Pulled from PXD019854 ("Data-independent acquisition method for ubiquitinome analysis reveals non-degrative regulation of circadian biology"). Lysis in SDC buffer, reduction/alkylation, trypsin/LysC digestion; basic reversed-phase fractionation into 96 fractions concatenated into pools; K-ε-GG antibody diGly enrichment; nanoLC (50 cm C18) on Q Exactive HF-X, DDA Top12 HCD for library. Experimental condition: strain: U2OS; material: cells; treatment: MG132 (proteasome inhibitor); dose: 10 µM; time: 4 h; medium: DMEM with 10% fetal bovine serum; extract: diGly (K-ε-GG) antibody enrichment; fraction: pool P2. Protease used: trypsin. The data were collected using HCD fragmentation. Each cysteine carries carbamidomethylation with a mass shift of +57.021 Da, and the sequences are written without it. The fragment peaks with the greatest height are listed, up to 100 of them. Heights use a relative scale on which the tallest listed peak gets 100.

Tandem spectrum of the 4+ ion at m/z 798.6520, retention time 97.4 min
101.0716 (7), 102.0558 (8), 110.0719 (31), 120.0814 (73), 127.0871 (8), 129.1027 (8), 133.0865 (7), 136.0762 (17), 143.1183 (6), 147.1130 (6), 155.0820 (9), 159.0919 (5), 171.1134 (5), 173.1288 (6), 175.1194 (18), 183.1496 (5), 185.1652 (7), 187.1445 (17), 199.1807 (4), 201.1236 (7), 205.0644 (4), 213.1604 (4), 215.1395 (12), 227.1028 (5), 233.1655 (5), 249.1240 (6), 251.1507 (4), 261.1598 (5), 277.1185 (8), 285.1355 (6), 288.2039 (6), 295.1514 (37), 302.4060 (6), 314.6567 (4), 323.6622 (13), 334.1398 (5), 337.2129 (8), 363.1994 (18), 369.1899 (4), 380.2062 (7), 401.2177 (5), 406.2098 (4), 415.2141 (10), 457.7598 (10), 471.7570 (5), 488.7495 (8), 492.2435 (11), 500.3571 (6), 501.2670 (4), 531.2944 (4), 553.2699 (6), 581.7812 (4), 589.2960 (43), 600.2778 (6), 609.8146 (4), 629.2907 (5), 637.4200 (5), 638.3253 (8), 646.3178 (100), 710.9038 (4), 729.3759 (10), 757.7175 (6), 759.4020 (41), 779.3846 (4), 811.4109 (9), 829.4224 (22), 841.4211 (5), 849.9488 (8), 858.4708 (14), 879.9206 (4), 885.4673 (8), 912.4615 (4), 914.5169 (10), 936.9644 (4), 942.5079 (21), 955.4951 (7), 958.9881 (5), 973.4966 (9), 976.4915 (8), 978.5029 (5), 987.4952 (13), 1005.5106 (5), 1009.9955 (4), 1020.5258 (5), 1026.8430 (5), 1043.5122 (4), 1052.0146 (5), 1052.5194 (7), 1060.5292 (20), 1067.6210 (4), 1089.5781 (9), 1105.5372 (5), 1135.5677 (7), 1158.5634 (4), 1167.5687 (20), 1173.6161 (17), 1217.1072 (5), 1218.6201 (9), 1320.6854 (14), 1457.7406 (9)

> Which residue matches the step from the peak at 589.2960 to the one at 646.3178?
Difference 57.0218, in line with glycine (G) (residue mass 57.0215).

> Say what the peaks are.
m/z 175.1194: y1 +R
m/z 363.1994: y3 +TS
m/z 492.2435: y4 +E
m/z 589.2960: y5 +P
m/z 295.1514: y5 2+
m/z 646.3178: y6 +G
m/z 323.6622: y6 2+
m/z 759.4020: y7 +L
m/z 380.2062: y7 2+
m/z 858.4708: y8 +V
m/z 973.4966: y9 +D
m/z 1060.5292: y10 +S
m/z 1173.6161: y11 +L
m/z 1320.6854: y12 +F
m/z 1457.7406: y13 +H
m/z 729.3759: y13 2+
m/z 849.9488: y16 2+ +GAI
m/z 885.4673: y17 2+ +A
m/z 958.9881: y18 2+ +M(ox)
m/z 987.4952: y19 2+ +G
m/z 1052.0146: y20 2+ +E
m/z 1026.8430: y28 3+
m/z 829.4224: b7
m/z 415.2141: b7 2+
m/z 942.5079: b8 +L
m/z 471.7570: b8 2+
m/z 1089.5781: b9 +F
m/z 1218.6201: b10 +E
m/z 609.8146: b10 2+
m/z 638.3253: b11 2+ +G
m/z 1009.9955: b18 2+
m/z 1167.5687: b21 2+ +LSD
m/z 1217.1072: b22 2+ +V
m/z 629.2907: y6-NH3
m/z 314.6567: y6-H2O 2+
m/z 955.4951: y9-H2O
m/z 1043.5122: y10-NH3
m/z 811.4109: b7-H2O
m/z 406.2098: b7-H2O 2+
m/z 1158.5634: b21-H2O 2+
m/z 183.1496: a2
m/z 914.5169: a8
m/z 127.0871: int. GP-CO
m/z 143.1183: int. LG-CO
m/z 155.0820: int. GP
m/z 171.1134: int. LG
m/z 173.1288: int. SL-CO
m/z 185.1652: int. VL-CO
m/z 201.1236: int. SL
m/z 205.0644: int. GM(ox)
m/z 213.1604: int. VL
m/z 227.1028: int. PE
m/z 233.1655: int. LF-CO
m/z 249.1240: int. FE-CO
m/z 251.1507: int. IH
m/z 261.1598: int. LF
m/z 277.1185: int. FE
m/z 285.1355: int. HF
m/z 334.1398: int. FEG
m/z 369.1899: int. PDR
m/z 102.0558: imm. E
m/z 110.0719: imm. H
m/z 120.0814: imm. F
m/z 136.0762: imm. Y
m/z 1052.5194: y20 2+ M+1

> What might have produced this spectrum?
IPDRPYSLFEGM(ox)AGAIHFLSDVLGPETSR
Confidence in the match: 0.99

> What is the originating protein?
LanC-like protein 2 (LANCL2, Q9NS86), residues 410 to 438.

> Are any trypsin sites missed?
There are none.

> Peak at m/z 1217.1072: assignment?
At m/z 1217.1072: b22 2+, corresponding to the first 22 residues (IPDRPYSLFEGMAGAIHFLSDV), charge 2+.

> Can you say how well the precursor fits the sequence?
The theoretical m/z is 798.6512, which gives an error of +1.0 ppm.